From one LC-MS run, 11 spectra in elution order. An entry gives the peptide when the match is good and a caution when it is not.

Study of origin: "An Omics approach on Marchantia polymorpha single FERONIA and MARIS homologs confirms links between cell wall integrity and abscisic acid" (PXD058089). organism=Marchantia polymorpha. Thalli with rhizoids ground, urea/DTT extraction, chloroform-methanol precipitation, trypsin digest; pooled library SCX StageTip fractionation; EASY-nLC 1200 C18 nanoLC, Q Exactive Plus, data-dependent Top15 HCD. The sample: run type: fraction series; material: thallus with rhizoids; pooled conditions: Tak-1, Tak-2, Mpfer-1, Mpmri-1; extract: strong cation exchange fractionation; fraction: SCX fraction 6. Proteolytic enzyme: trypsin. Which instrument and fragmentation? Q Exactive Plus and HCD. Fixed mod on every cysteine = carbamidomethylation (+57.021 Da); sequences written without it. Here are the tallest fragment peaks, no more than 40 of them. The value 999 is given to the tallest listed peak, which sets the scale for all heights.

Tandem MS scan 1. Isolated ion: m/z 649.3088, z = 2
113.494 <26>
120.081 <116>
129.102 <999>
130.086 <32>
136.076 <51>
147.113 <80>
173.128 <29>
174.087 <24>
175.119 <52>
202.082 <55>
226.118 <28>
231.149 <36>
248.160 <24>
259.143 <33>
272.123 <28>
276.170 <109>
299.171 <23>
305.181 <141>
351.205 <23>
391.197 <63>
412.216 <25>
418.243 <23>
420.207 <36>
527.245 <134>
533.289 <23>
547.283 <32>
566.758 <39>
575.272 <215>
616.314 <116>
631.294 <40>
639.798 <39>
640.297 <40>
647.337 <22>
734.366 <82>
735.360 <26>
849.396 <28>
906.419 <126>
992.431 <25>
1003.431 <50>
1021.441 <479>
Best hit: FKDGDSNLDGTK as its M+1 isotope [confident]
Chemical formula: C54H85N15O22; Explained intensity: 80%; Bonds covered: 11 of 11; Precursor neutral mass: 1296.603 Da (M+1 peak)
What each peak is: 120.08 [immonium F]; 129.10 [y1-H2O]; 130.09 [y1-NH3]; 147.11 [y1]; 174.09 [int(SN-CO)]; 202.08 [int(SN)]; 248.16 [y2]; 259.14 [b2-NH3]; 276.17 [b2]; 305.18 [y3]; 391.20 [b3]; 420.21 [y4]; 533.29 [y5]; 575.27 [y11^2+]; 639.80 [prec-H2O^2+]; 640.30 [prec-NH3^2+]; 647.34 [y6]; 734.37 [y7]; 849.40 [y8]; 906.42 [y9]; 992.43 [b9]; 1003.43 [y10-H2O]; 1021.44 [y10]

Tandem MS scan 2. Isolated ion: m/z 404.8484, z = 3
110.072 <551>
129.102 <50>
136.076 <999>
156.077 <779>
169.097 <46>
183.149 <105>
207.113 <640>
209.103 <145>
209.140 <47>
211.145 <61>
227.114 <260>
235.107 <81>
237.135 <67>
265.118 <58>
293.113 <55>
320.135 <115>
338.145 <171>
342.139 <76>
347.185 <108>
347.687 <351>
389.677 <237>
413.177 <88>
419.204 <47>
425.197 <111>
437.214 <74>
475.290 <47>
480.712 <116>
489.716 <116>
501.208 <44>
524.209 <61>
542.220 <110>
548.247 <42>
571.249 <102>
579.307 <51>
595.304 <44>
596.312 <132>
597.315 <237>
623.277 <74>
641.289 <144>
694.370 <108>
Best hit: AYEAHVEAN[Deamidated]AH [confident]
Chemical formula: C52H73N15O19; Precursor mass error: +2.2 ppm; Explained intensity: 79%; Bonds covered: 10 of 10; Precursor neutral mass: 1211.523 Da
What each peak is: 110.07 [immonium H]; 136.08 [immonium Y]; 156.08 [y1]; 207.11 [a2]; 209.10 [y2-H2O]; 209.14 [int(HV-CO)]; 227.11 [y2]; 235.11 [b2]; 237.14 [int(HV)]; 265.12 [int(YE-CO)]; 293.11 [int(YE)]; 320.14 [int(EAH-H2O)]; 338.15 [int(EAH)]; 342.14 [y3]; 389.68 [y7^2+]; 413.18 [y4]; 425.20 [y8^2+]; 437.21 [int(EAHV)]; 480.71 [y9-H2O^2+]; 489.72 [y9^2+]; 501.21 [int(YEAH)]; 524.21 [y5-H2O]; 542.22 [y5]; 571.25 [y10^2+]; 623.28 [y6-H2O]; 641.29 [y6]

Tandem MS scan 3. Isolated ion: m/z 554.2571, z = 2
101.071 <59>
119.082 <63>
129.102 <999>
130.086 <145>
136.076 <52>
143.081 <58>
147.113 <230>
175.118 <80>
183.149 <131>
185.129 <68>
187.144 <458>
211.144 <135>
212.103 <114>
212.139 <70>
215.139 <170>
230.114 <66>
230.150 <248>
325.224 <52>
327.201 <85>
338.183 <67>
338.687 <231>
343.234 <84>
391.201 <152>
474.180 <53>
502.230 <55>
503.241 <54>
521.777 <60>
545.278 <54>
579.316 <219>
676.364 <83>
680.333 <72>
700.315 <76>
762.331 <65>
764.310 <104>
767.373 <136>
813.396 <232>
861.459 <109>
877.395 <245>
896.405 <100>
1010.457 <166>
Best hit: PNESNVEYR [fairly confident]
Chemical formula: C46H70N14O18; Precursor mass error: +0.4 ppm; Explained intensity: 14%; Bonds covered: 6 of 8; Precursor neutral mass: 1106.500 Da
What each peak is: 136.08 [immonium Y]; 175.12 [y1]; 212.10 [b2]; 338.18 [y2]; 680.33 [y5]; 767.37 [y6]; 896.41 [y7]; 1010.46 [y8]

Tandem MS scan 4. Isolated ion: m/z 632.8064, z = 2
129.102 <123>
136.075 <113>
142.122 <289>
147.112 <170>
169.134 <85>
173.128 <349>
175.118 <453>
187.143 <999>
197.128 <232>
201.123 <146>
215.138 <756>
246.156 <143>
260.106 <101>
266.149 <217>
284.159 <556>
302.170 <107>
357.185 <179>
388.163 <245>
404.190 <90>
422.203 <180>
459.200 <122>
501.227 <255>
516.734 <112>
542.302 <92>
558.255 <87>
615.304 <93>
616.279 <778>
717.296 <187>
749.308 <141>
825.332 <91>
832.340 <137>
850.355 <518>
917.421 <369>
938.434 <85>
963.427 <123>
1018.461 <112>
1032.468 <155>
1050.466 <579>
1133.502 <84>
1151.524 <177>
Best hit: ITSITDPDGW[Dioxidation]K [fairly confident]
Chemical formula: C55H85N13O21; Precursor mass error: -0.0 ppm; Explained intensity: 57%; Bonds covered: 7 of 10; Precursor neutral mass: 1263.598 Da
What each peak is: 129.10 [y1-H2O]; 147.11 [y1]; 173.13 [int(SI-CO)]; 187.14 [a2]; 197.13 [b2-H2O]; 201.12 [int(SI)]; 215.14 [b2]; 284.16 [b3-H2O]; 302.17 [b3]; 404.19 [y3-H2O]; 422.20 [y3]; 516.73 [y9-H2O^2+]; 749.31 [y6]; 832.34 [y7-H2O]; 850.36 [y7]; 1032.47 [y9-H2O]; 1050.47 [y9]; 1133.50 [y10-H2O]; 1151.52 [y10]

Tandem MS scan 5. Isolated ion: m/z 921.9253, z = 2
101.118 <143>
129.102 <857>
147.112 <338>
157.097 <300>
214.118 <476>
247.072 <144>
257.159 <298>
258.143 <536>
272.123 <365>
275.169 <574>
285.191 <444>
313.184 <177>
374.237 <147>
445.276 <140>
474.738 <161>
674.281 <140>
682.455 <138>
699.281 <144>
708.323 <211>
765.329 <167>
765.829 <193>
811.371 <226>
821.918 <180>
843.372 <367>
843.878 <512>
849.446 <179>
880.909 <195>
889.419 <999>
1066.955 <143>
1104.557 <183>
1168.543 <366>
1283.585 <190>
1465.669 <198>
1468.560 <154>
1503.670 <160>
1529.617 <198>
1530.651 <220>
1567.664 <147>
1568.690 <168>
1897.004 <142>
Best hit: GVGVDMDGFDKEM[Oxidation]AVQK as its M+1 isotope [confident]
Chemical formula: C77H124N20O28S2; Explained intensity: 80%; Bonds covered: 10 of 16; Precursor neutral mass: 1841.836 Da (M+1 peak)
What each peak is: 129.10 [a2]; 147.11 [y1]; 157.10 [b2]; 214.12 [b3]; 247.07 [int(DM)]; 257.16 [y2-H2O]; 258.14 [y2-NH3]; 272.12 [int(GVD)]; 275.17 [y2]; 285.19 [a4]; 313.18 [b4]; 374.24 [y3]; 445.28 [y4]; 674.28 [b7]; 699.28 [b13^2+]; 765.33 [y13^2+]; 765.83 [y13^2+ 13C]; 811.37 [y15-CH4SO^2+]; 843.37 [y15^2+]; 843.88 [y15^2+ 13C]; 849.45 [y7]; 889.42 [prec-CH4SO^2+]; 1104.56 [y10-CH4SO]; 1168.54 [y10]; 1283.59 [y11]; 1503.67 [b15-CH4SO]; 1567.66 [b15]

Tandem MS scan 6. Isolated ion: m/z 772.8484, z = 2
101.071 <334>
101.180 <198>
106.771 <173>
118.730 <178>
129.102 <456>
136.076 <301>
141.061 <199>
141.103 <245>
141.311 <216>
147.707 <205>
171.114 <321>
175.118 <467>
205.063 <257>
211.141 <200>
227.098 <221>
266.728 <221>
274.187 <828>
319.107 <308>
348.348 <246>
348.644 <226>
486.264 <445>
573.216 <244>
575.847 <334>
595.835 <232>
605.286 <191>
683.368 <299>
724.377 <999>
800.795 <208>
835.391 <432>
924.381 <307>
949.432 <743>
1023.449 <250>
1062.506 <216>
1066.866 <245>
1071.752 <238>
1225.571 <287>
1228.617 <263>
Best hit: M[Oxidation]GNYLNGYEPDVR as its M+1 isotope [confident]
Chemical formula: C66H98N18O23S; Explained intensity: 37%; Bonds covered: 8 of 12; Precursor neutral mass: 1543.682 Da (M+1 peak)
What each peak is: 136.08 [immonium Y]; 175.12 [y1]; 205.06 [b2]; 274.19 [y2]; 319.11 [b3]; 486.26 [y4]; 835.39 [y7]; 949.43 [y8]; 1062.51 [y9]; 1225.57 [y10]

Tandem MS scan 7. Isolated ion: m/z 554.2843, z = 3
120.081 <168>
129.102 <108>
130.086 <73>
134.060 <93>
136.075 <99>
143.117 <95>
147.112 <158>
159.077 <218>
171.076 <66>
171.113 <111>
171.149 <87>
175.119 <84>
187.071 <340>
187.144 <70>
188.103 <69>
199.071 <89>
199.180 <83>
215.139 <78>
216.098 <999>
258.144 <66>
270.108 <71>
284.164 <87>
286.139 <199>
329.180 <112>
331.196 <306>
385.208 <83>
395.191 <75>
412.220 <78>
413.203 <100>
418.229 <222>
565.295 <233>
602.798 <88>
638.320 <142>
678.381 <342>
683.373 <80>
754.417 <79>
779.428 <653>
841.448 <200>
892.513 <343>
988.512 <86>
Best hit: DAVVASEFSATVQAHK as its M+1 isotope [confident]
Chemical formula: C72H114N20O25; Explained intensity: 34%; Bonds covered: 9 of 15; Precursor neutral mass: 1659.831 Da (M+1 peak)
What each peak is: 120.08 [immonium F]; 129.10 [y1-H2O]; 130.09 [y1-NH3]; 147.11 [y1]; 159.08 [a2]; 187.07 [b2]; 258.14 [a3]; 286.14 [b3]; 329.18 [int(TVQ)]; 385.21 [b4]; 412.22 [y8-H2O^2+]; 602.80 [y11^2+]; 638.32 [y12^2+]; 683.37 [y6]; 754.42 [y7]; 841.45 [y8]; 988.51 [y9]

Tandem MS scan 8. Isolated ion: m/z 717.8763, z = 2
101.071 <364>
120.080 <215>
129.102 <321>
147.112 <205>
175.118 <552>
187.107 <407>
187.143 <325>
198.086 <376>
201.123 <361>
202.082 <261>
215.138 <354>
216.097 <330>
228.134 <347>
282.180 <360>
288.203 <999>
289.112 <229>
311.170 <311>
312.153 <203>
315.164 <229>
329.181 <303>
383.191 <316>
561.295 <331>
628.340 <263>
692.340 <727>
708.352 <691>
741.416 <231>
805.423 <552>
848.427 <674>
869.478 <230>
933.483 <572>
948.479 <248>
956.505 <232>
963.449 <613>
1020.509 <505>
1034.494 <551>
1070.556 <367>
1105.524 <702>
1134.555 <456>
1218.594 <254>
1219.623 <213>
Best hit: VSINSGAIAM[Oxidation]ADLR as its M+1 isotope [confident]
Chemical formula: C59H104N18O21S; Explained intensity: 46%; Bonds covered: 8 of 13; Precursor neutral mass: 1433.738 Da (M+1 peak)
What each peak is: 175.12 [y1]; 187.11 [b2]; 198.09 [int(SGA-H2O)]; 216.10 [int(SGA)]; 282.18 [b3-H2O]; 288.20 [y2]; 315.16 [int(SIN)]; 329.18 [int(SGAI)]; 628.34 [y6-CH4SO]; 692.34 [y6]; 805.42 [y7]; 869.48 [y9-CH4SO]; 933.48 [y9]; 1020.51 [y10]; 1070.56 [y11-CH4SO]; 1134.56 [y11]

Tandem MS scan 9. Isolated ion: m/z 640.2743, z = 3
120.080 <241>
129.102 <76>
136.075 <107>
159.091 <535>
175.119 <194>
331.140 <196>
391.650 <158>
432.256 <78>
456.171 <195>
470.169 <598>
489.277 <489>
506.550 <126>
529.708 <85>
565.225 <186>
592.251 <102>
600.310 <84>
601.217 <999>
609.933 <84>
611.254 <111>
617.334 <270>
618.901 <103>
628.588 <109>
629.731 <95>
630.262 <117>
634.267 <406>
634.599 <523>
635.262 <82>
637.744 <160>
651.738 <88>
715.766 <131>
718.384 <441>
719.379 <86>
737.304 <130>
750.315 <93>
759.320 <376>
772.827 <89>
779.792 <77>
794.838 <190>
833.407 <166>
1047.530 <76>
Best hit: SGWAPCIEFDTQGAVSR and a calcium ion in place of two protons (+37.947 Da), position not fixed by the fragments [fairly confident]
Precursor neutral mass: 1917.801 Da
What each peak is: 120.08 [immonium F]; 159.09 [immonium W]; 175.12 [y1]; 331.14 [b3]; 432.26 [y4]; 489.28 [y5]; 592.25 [y15^3+]; 600.31 [y6-NH3]; 617.33 [y6]; 634.27 [prec-H2O^3+]; 634.60 [prec-NH3^3+]; 718.38 [y7]; 750.32 [y13-H2O^2+]; 759.32 [y13^2+]; 794.84 [y14^2+]; 833.41 [y8]

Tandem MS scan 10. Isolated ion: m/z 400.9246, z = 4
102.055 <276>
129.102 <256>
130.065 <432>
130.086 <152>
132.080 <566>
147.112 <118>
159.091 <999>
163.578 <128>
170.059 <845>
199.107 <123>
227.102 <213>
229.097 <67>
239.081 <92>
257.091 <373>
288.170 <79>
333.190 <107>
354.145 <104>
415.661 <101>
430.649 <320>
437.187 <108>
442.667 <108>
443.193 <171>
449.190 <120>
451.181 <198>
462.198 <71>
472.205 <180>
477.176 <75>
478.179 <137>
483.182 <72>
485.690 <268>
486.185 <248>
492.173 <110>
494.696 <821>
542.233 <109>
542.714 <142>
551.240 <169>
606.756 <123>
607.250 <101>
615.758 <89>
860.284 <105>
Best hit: WSPELSAACEVWK with a calcium ion in place of two protons (+37.947 Da) (unlocalised) [fairly confident]
Precursor neutral mass: 1599.669 Da
What each peak is: 102.06 [immonium E]; 129.10 [y1-H2O]; 130.09 [y1-NH3]; 147.11 [y1]; 159.09 [immonium W]; 199.11 [int(PE-CO)]; 227.10 [int(PE)]; 333.19 [y2]; 415.66 [y6^2+]; 442.67 [y7-NH3^2+]; 451.18 [y7^2+]; 485.69 [y8-H2O^2+]; 486.19 [y8-NH3^2+]; 494.70 [y8^2+]; 542.23 [y9-H2O^2+]; 551.24 [y9^2+]; 606.76 [y10-H2O^2+]; 607.25 [y10-NH3^2+]; 615.76 [y10^2+]

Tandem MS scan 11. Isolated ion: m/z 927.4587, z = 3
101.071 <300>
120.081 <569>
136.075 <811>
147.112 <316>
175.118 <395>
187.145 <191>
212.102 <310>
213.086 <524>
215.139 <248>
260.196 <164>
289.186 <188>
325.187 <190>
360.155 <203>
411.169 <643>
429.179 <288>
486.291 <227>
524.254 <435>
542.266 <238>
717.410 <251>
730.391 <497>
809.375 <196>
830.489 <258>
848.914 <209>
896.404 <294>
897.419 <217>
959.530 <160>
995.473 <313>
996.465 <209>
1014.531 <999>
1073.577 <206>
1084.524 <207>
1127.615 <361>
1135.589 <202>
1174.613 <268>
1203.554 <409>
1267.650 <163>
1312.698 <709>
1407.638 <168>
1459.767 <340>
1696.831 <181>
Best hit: TLQSPDNSIQPDFYTNQ[Deamidated]LSDLLAAK [leaning]; alternatively TLQSPDNSIQPDFYTN[Deamidated]QLSDLLAAK [doubtful]
The doubt is over which residue is modified.
Precursor neutral mass: 2779.354 Da
What each peak is, taking the likeliest candidate: 101.07 [immonium Q]; 120.08 [immonium F]; 136.08 [immonium Y]; 147.11 [y1]; 187.15 [a2]; 215.14 [b2]; 289.19 [y3]; 325.19 [b3-H2O]; 360.16 [int(PDF)]; 717.41 [y7]; 830.49 [y8]; 848.91 [y15^2+]; 959.53 [y9]; 1073.58 [y10]; 1084.52 [b10]; 1174.61 [y11]; 1696.83 [y15]